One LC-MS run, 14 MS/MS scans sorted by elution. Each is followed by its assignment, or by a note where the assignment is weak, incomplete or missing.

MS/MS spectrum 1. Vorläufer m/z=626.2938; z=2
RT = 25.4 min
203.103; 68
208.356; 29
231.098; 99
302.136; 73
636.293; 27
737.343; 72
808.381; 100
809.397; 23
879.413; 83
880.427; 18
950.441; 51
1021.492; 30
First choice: TEAAAATSDSTAR - 0.99
Mass error: -0.7 ppm
Organism: Amycolatopsis mediterranei
Order taken from the database: T1-E2, S8-R13
Fragment matches: a2 = 203.10, b2 = 231.10, b3 = 302.14, y6 = 636.29, y7 = 737.34, y8 = 808.38, y9 = 879.41, y11 = 1021.49

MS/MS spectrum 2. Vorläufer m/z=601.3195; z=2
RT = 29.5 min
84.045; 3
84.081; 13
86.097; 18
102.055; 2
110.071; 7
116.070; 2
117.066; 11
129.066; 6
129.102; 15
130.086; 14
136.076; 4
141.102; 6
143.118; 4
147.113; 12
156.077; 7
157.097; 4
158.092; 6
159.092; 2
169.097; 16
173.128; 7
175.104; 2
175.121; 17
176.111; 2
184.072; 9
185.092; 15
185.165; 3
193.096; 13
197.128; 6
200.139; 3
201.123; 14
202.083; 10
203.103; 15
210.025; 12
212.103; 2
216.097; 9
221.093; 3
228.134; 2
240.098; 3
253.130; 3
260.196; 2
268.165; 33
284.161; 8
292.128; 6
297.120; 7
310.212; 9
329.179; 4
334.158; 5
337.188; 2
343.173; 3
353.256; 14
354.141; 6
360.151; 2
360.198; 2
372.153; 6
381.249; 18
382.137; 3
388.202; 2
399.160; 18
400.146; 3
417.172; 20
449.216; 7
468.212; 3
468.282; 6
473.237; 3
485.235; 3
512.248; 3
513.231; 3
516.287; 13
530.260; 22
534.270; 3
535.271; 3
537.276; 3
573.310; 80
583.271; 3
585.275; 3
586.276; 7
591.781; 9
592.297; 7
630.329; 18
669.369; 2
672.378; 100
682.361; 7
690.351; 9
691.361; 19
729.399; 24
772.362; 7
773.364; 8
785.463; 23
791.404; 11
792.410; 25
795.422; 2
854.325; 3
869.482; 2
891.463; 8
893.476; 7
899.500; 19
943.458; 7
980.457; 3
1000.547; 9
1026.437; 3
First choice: (+57.02)-SGTNIVGGVNAR - 0.70
Fragment matches: imm L/I = 86.10, a1 = 117.07, int VG-28 = 129.10, int VG = 157.10, y1-17 = 158.09, y1 = 175.12, b2-18 = 184.07, int NI-28 = 200.14, b2 = 202.08, int TN = 216.10, int NI = 228.13, int TNI = 329.18, y3-17 = 343.17, y3 = 360.20, b4-18 = 399.16, b4-17 = 400.15, b4 = 417.17, b5-18 = 512.25, b5-17 = 513.23, y5 = 516.29, b5 = 530.26, y6 = 573.31, y7 = 672.38, y8 = 785.46, y9 = 899.50, y10 = 1000.55

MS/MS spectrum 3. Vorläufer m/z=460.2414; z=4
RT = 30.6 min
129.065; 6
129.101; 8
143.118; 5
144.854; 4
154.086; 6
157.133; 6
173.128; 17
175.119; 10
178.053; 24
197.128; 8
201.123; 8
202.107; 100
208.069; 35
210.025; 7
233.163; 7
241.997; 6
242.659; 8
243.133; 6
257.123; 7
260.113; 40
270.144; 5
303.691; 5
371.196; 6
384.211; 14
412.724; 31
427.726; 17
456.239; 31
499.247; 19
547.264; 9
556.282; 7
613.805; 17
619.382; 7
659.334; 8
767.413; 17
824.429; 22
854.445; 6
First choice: LEQQID(+57.02)SLSPETHKR - 0.70
Fragment matches: y1 = 175.12, b2 = 243.13, b3 = 371.20, y6(2+) = 384.21, y7(2+) = 427.73, b4 = 499.25, y10(2+) = 613.81, y6 = 767.41, y7 = 854.45

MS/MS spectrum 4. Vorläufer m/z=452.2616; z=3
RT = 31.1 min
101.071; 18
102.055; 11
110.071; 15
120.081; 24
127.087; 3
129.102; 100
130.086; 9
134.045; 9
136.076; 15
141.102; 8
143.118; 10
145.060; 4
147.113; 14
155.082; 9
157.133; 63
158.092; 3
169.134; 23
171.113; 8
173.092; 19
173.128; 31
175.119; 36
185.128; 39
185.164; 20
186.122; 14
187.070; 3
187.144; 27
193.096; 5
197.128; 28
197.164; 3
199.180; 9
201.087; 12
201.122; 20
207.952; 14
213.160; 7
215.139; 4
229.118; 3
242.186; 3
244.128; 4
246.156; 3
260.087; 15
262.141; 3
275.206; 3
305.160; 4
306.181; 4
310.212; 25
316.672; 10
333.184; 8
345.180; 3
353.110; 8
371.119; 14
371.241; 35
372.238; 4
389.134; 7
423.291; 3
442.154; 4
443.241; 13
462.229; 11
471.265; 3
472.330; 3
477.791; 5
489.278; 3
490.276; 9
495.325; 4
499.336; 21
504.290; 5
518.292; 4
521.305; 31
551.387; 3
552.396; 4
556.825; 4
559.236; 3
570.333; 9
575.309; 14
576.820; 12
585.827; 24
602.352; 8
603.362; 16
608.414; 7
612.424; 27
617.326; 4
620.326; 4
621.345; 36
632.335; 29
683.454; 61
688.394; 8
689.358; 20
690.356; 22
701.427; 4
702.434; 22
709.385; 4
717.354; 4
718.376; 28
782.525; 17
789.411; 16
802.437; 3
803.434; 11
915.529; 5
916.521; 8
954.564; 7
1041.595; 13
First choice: IAESD(+57.02)VALKPVR - 0.90
Mass error: +1.0 ppm
Organism: Amycolatopsis mediterranei
Order taken from the database: P10-V11
Fragment matches: imm E = 102.06, a2 = 157.13, y1-17 = 158.09, y1 = 175.12, b2 = 185.13, y3(2+) = 186.12, y3 = 371.24, y8(2+) = 477.79, y4 = 499.34, y9(2+) = 521.31, y10-18(2+) = 576.82, y10(2+) = 585.83, y5 = 612.42, y11(2+) = 621.35, y6 = 683.45, y7 = 782.53, y8 = 954.56, y9 = 1041.60

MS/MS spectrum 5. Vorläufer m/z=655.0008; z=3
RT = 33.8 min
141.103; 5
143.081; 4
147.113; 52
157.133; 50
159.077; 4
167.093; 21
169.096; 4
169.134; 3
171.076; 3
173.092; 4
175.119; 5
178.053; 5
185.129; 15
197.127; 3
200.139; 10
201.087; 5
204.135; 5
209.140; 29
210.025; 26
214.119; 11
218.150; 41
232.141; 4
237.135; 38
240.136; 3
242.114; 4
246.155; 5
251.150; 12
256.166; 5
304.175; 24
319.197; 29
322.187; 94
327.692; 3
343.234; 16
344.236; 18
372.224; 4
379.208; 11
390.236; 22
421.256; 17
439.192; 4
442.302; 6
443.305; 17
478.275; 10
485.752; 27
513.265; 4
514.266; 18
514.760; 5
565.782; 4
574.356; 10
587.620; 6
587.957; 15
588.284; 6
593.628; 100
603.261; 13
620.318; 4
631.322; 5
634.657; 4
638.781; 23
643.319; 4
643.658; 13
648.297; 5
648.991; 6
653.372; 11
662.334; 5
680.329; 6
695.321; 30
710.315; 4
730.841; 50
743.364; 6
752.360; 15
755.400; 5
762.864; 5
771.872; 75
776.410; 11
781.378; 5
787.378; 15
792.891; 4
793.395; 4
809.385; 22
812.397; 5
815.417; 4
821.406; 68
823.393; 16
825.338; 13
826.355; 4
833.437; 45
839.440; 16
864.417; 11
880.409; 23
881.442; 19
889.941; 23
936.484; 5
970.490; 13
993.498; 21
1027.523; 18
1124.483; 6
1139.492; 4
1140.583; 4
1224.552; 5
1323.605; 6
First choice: AIHVSD(+57.02)EALHGSDAIATAK - 0.65
Fragment matches: y1 = 147.11, a2 = 157.13, int AT = 173.09, b2 = 185.13, y2-18 = 200.14, int EA = 201.09, int HV-28 = 209.14, y2 = 218.15, int HV = 237.14, int IH = 251.15, int AIA = 256.17, b3-18 = 304.18, y3 = 319.20, b3 = 322.19, y4-18 = 372.22, int ALHG = 379.21, y4 = 390.24, b4 = 421.26, y10(2+) = 485.75, b10(2+) = 565.78, y6 = 574.36, y17(3+) = 593.63, y18(3+) = 631.32, precursor-18(3+) = 648.99, b6 = 680.33, b13(2+) = 695.32, b14(2+) = 730.84, y15-18(2+) = 762.86, y15(2+) = 771.87, y8 = 776.41, a7 = 781.38, b15(2+) = 787.38, b7 = 809.39, y16-18(2+) = 812.40, y9-18 = 815.42, y16(2+) = 821.41, y9 = 833.44, b17-18(2+) = 864.42, b8 = 880.41, y17(2+) = 889.94, y10 = 970.49, b9 = 993.50

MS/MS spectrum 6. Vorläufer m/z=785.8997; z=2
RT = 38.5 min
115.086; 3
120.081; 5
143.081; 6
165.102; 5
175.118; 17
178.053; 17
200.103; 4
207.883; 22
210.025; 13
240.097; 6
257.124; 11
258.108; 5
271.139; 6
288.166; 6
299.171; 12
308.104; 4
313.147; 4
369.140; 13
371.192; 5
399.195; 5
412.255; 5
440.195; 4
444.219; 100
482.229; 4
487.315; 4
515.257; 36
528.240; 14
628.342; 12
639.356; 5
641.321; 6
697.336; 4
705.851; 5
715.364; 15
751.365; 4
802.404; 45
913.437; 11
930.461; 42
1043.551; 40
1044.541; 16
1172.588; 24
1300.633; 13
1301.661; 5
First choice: AAQQELQSSLAPGDR - 0.90
Mass error: +6.5 ppm
Organism: Amycolatopsis mediterranei
Order taken from the database: P12-D14
Fragment matches: a2 = 115.09, b2 = 143.08, y1 = 175.12, int AQ = 200.10, int QE-18 = 240.10, int QQ = 257.12, int QE = 258.11, b3 = 271.14, int QEL = 371.19, b4 = 399.20, y4 = 444.22, y5 = 515.26, b5 = 528.24, y6 = 628.34, b6 = 641.32, y13-18(2+) = 705.85, y7 = 715.36, b7-18 = 751.37, y8 = 802.40, y9-17 = 913.44, y9 = 930.46, y10 = 1043.55, y11 = 1172.59, y12 = 1300.63

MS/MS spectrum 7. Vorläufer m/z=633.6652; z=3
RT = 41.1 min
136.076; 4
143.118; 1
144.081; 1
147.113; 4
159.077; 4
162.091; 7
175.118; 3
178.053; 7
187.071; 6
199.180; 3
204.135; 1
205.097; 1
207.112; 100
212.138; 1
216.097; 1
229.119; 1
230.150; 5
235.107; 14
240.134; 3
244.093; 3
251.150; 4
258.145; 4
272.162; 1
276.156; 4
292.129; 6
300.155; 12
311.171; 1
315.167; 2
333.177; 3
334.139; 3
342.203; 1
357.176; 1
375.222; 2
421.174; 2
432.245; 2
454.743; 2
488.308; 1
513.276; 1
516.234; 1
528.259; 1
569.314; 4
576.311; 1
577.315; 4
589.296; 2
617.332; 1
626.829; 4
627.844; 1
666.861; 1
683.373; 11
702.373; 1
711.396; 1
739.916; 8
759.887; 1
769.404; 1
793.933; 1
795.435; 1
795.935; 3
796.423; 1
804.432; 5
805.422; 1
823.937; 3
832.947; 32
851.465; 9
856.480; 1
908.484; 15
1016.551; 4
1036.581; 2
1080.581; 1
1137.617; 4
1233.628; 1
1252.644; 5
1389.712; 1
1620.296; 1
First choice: SFGELLDTKPEH(+57.02)LVEK - 0.45 / SFGELLDTKPE(+57.02)HLVEK - 0.30
Fragment matches under the best match: y1 = 147.11, int GE-28 = 159.08, int GE = 187.07, int FG = 205.10, a2 = 207.11, int TK-18 = 212.14, int LD = 229.12, int TK = 230.15, b2 = 235.11, y2-18 = 258.15, y2 = 276.16, b3 = 292.13, int GEL = 300.16, int FGE = 334.14, int LLD = 342.20, y3 = 375.22, b4 = 421.17, y7(2+) = 454.74, y4 = 488.31, y9(2+) = 569.31, y10(2+) = 626.83, y11(2+) = 683.37, y12(2+) = 739.92, y13-18(2+) = 795.44, y13-17(2+) = 795.94, y13(2+) = 804.43, y14-18(2+) = 823.94, y14(2+) = 832.95, y7 = 908.48, y8 = 1036.58, y9 = 1137.62, y10 = 1252.64

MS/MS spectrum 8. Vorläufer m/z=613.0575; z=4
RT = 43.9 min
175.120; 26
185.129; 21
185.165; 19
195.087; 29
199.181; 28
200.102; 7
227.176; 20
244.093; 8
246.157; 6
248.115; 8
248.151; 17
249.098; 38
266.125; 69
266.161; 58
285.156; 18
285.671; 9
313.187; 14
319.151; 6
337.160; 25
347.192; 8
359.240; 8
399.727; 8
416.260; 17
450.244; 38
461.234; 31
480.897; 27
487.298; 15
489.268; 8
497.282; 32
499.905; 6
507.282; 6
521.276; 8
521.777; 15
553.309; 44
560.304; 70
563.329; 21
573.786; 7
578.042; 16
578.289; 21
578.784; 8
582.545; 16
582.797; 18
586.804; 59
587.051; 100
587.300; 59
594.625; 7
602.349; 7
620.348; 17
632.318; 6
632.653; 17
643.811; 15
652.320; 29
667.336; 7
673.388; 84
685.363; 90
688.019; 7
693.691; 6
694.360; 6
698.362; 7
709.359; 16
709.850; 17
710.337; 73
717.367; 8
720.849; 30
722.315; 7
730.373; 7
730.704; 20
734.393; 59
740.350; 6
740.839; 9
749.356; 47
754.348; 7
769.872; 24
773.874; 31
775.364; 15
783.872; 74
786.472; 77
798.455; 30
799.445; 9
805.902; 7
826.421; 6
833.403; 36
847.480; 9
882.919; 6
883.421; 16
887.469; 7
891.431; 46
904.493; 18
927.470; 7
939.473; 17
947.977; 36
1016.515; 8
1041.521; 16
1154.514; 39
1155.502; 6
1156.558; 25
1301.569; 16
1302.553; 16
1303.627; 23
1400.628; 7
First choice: HQAILGNIGHFDNELD(+57.02)MAGLAR - 0.35 / HQAILGNIGHFDNELDM(+57.02)AGLAR - 0.35
Fragment matches under the best match: y1 = 175.12, y2 = 246.16, b2-18 = 248.12, b2-17 = 249.10, b2 = 266.13, int LGN = 285.16, int QAI = 313.19, b3-18 = 319.15, b3 = 337.16, y3 = 359.24, y4 = 416.26, b4 = 450.24, y5 = 487.30, b10(2+) = 521.28, b5 = 563.33, y10(2+) = 573.79, b6-18 = 602.35, b6 = 620.35, b12-17(2+) = 643.81, b12(2+) = 652.32, y18(3+) = 667.34, b13(2+) = 709.36, b7-17 = 717.37, b7 = 734.39, b14(2+) = 773.87, b8 = 847.48, b9-17 = 887.47, b9 = 904.49, y21(2+) = 1156.56

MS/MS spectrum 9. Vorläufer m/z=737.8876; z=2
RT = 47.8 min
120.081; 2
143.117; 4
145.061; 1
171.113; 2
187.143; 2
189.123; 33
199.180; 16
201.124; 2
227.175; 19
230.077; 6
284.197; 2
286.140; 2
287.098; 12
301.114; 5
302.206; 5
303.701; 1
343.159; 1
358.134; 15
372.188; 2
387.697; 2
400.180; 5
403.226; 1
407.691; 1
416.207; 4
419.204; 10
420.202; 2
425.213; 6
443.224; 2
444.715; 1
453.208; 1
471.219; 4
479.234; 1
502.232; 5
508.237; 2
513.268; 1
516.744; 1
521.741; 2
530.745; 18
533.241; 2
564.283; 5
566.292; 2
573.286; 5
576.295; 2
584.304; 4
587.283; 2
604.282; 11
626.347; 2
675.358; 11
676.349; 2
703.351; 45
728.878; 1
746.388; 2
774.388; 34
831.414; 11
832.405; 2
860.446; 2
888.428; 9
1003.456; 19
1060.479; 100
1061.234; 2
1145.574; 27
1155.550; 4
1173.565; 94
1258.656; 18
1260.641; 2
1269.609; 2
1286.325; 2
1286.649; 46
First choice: RFDNAVAGGN(+0.98)GLLLG - 0.99
Mass error: +2.1 ppm
Organism: Amycolatopsis mediterranei
Order taken from the database: R1-D3, L14-G15
Fragment matches: imm F = 120.08, y2-18 = 171.11, y2 = 189.12, int LL-28 = 199.18, int LL = 227.18, int DN = 230.08, y3-18 = 284.20, int N(+0.98)GL = 286.14, int GGN(+0.98)G = 287.10, int DNA = 301.11, y3 = 302.21, int GN(+0.98)GL = 343.16, b7(2+) = 387.70, int DNAV = 400.18, b8-17(2+) = 407.69, b8(2+) = 416.21, b3 = 419.20, b9(2+) = 444.72, b10(2+) = 502.23, b11-18(2+) = 521.74, b11(2+) = 530.75, b4 = 533.24, b12(2+) = 587.28, b5 = 604.28, a6 = 675.36, b6 = 703.35, precursor-18(2+) = 728.88, a7 = 746.39, b7 = 774.39, b8 = 831.41, b9 = 888.43, b10 = 1003.46, b11 = 1060.48, a12 = 1145.57, b12-18 = 1155.55, b12 = 1173.57, a13 = 1258.66, b13-17 = 1269.61, b13 = 1286.65

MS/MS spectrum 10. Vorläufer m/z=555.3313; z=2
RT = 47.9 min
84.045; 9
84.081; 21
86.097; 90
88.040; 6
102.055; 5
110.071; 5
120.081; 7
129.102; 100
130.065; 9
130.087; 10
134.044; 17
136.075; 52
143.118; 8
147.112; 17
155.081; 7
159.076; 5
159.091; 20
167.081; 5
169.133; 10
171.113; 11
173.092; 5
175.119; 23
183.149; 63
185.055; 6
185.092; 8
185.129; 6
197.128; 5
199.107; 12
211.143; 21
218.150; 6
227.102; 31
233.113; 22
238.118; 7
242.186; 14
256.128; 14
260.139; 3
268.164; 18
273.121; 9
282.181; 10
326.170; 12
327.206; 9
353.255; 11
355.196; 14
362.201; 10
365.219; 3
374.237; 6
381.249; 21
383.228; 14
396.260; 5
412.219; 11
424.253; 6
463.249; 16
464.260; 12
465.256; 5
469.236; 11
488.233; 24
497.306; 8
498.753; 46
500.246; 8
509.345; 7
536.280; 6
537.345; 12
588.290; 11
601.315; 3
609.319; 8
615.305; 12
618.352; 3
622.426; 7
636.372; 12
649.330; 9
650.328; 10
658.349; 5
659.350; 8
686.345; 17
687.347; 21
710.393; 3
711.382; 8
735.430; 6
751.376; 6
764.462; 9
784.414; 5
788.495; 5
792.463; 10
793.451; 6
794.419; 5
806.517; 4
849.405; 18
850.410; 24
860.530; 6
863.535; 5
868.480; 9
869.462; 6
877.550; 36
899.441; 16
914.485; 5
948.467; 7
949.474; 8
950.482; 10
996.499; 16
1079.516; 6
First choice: IKPGIIPSAVD - 0.85
Mass error: -1.0 ppm
Organism: Amycolatopsis mediterranei
Order taken from the database: I1-K2, P3-G4, P7-S8
Fragment matches: imm K-17 = 84.08, imm L/I = 86.10, imm D = 88.04, y1 = 134.04, y2 = 233.11, b2 = 242.19, b4 = 396.26, y5 = 488.23, b5 = 509.35, y6 = 601.32, b6 = 622.43, b8-18 = 788.50, b8 = 806.52, b9-17 = 860.53, y9 = 868.48, b9 = 877.55

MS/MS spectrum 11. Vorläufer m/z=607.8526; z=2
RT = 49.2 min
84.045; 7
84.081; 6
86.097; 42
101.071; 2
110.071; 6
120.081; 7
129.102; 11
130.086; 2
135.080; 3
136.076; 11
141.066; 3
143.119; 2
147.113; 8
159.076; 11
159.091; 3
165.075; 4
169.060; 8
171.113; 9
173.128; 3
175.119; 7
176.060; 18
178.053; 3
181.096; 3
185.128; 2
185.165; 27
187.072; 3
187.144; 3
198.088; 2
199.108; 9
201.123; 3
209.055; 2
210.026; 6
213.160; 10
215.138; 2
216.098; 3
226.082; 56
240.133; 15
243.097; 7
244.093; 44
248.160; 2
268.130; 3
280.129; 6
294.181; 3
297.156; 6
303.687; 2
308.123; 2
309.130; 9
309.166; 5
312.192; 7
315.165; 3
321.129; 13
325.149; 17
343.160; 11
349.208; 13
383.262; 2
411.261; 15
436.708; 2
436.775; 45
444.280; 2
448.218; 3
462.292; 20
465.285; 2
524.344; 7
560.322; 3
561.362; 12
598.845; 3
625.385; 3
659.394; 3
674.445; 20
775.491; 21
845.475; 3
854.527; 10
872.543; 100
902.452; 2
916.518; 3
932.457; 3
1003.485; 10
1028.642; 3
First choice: E(+57.02)GVPTLVLTTK - 0.80 / (+57.02)-EGVPTLVLTTK - 0.10
Organism: Amycolatopsis mediterranei
Fragment matches under the best match: imm K-17 = 84.08, imm L/I = 86.10, y1-18 = 129.10, y1-17 = 130.09, y1 = 147.11, a1 = 159.08, int PT-28 = 171.11, int PT-18 = 181.10, int LV-28 = 185.17, int TL-28 = 187.14, int PT = 199.11, int LV = 213.16, int TL = 215.14, a2 = 216.10, b2-18 = 226.08, b2 = 244.09, y2 = 248.16, int PTL-18 = 294.18, int PTL = 312.19, a3 = 315.17, b3-18 = 325.15, b3 = 343.16, y3 = 349.21, int VPTL = 411.26, y8(2+) = 436.78, y4-18 = 444.28, y4 = 462.29, int PTLVL = 524.34, y5 = 561.36, precursor-18(2+) = 598.85, y6 = 674.45, y7 = 775.49, y8-18 = 854.53, y8 = 872.54, y10 = 1028.64

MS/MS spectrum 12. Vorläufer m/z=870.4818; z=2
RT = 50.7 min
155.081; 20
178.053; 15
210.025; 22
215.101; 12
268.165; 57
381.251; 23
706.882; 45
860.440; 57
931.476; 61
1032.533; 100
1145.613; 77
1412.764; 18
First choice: VDLPGILTAGAINTE(+57.02)AK - 0.35
Fragment matches: int PG = 155.08, b2 = 215.10, int LPG = 268.17, y14(2+) = 706.88, y8 = 860.44, y9 = 931.48, y10 = 1032.53, y11 = 1145.61, y14 = 1412.76

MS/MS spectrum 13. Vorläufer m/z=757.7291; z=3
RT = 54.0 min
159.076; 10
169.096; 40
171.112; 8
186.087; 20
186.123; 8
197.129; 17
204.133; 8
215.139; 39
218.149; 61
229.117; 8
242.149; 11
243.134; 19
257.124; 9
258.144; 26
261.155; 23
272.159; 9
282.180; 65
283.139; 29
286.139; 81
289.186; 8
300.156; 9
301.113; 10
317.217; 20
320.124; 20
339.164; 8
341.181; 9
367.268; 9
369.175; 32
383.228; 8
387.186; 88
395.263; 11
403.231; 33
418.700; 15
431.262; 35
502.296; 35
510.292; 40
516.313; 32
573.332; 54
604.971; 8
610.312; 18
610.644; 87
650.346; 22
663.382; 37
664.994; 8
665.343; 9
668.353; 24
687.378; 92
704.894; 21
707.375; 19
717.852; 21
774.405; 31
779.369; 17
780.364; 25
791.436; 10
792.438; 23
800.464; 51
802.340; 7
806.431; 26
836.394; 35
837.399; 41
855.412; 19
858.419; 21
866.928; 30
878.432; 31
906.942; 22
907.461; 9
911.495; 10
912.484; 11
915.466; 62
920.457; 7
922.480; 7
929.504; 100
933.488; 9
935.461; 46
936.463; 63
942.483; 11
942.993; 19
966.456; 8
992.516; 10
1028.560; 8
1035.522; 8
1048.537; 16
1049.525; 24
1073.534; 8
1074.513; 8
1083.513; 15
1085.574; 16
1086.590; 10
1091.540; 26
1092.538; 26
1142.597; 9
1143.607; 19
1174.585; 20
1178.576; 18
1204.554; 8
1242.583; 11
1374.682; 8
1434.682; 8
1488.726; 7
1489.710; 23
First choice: DGLTPALIDSGSGGVELNAANVAK at M+2 - 0.99
Organism: Amycolatopsis mediterranei
Order taken from the database: D1-L3, P5-L7, D9-S12, A23-K24
Fragment matches: y2 = 218.15, int NAA = 257.12, a3 = 258.14, int GLT = 272.16, int PAL = 282.18, b3 = 286.14, y3 = 317.22, b4-18 = 369.18, int LTPA = 383.23, b4 = 387.19, int PALI = 395.26, y4 = 431.26, y5 = 502.30, int PALID = 510.29, y6 = 573.33, b7-18 = 650.35, b7 = 668.35, y7 = 687.38, y8 = 800.46, y9-18 = 911.50, y9-17 = 912.48, y9 = 929.50, y20-17(2+) = 933.49, y21(2+) = 992.52, y10 = 1028.56, y11 = 1085.57, y12 = 1142.60, y12 13C = 1143.61, y16 = 1488.73

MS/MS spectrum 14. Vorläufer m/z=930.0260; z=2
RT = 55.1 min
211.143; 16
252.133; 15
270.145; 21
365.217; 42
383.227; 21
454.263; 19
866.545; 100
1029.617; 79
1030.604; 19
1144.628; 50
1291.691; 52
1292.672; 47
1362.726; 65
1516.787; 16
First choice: LPATLAFDYPTPLVLAR at M+1 - 0.90
Organism: Amycolatopsis mediterranei
Order taken from the database: L1-P2, A3-T4, P10-R17
Fragment matches: b2 = 211.14, int PAT-18 = 252.13, int PAT = 270.15, b4-18 = 365.22, b4 = 383.23, int PATLA = 454.26, y8 = 866.55, y9 = 1029.62, y10 = 1144.63, y11 = 1291.69, y12 = 1362.73

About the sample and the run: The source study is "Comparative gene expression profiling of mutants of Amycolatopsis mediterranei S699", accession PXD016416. The sample was obtained from Amycolatopsis mediterranei S699. Proteolysis: trypsin. The instrument used was Q Exactive.